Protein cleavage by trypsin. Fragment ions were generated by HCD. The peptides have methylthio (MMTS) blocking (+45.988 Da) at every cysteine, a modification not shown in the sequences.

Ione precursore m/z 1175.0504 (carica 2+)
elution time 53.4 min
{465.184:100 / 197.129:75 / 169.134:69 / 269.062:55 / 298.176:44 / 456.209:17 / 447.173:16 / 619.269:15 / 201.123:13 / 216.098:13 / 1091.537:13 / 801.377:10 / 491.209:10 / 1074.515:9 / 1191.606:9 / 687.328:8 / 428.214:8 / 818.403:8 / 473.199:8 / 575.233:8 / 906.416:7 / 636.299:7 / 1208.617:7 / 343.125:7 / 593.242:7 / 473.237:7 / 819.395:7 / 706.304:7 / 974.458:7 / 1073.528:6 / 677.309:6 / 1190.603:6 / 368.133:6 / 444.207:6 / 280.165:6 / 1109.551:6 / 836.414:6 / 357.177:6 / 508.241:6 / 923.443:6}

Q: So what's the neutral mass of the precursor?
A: (m/z − 1.00728) × 2 = 2348.086 Da.

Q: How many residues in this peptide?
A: 23 amino acid residues.

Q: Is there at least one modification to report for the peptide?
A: No modification to report.

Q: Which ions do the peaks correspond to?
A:
y2: 269.062
y3: 368.133
y4: 465.184
y5: 593.242
b2: 216.098
b5: 473.237
b6: 636.299
b8: 836.414
b9: 923.443
b11: 1109.551
b12: 1208.617
y4-18: 447.173
y5-18: 575.233
b4-17: 343.125
b5-17: 456.209
b6-17: 619.269
b7-17: 706.304
b8-18: 818.403
b8-17: 819.395
b9-17: 906.416
b11-18: 1091.537
b12-18: 1190.603
int(PV-28): 169.134
int(PV): 197.129
int(SL): 201.123
int(PVT-18): 280.165
int(PVT): 298.176
b12-18 isotope: 1191.606

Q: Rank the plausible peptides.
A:
  QSSGLYSLSSVVSVTSSSQPVTC 99%

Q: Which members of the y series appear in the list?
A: y2, y3, y4 and y5.

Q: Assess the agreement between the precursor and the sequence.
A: -0.6 ppm, based on a calculated m/z of 1175.0511.

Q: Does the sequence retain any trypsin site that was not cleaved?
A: No site was missed.

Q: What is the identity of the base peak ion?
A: The peak at m/z 465.184 belongs to y4, i.e. the last 4 residues (PVTC), charge 1+.